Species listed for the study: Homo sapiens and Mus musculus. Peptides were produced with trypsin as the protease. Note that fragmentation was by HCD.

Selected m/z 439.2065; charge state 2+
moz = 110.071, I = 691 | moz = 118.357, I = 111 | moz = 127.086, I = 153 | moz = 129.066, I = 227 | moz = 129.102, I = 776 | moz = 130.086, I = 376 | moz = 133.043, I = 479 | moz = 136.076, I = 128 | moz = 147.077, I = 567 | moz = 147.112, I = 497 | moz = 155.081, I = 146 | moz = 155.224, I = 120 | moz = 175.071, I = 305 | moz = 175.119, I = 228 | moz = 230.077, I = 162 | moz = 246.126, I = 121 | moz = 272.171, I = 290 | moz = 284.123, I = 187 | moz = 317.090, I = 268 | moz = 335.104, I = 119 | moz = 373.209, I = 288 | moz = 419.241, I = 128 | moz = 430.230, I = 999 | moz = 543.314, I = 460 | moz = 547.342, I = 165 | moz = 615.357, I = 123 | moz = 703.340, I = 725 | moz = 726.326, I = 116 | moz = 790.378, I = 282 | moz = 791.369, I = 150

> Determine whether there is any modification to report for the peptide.
Yes. Modification list: carbamidomethylation on C3.

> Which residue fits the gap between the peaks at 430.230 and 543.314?
The interval measures 113.084 and matches leucine or isoleucine (L/I), residue mass 113.084.

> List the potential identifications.
SSC[Carbamidomethyl]LGPEK
Confidence: high

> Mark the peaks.
internal GP-CO (127.086); y1-H2O (129.102); y1-NH3 (130.086); imm(C(cam)) (133.043); a2 (147.077); y1 (147.112); internal GP (155.081); b2 (175.071); internal GPE (284.123); b3-H2O (317.090); b3 (335.104); y3 (373.209); y4 (430.230); y5 (543.314); y6 (703.340); y7 (790.378)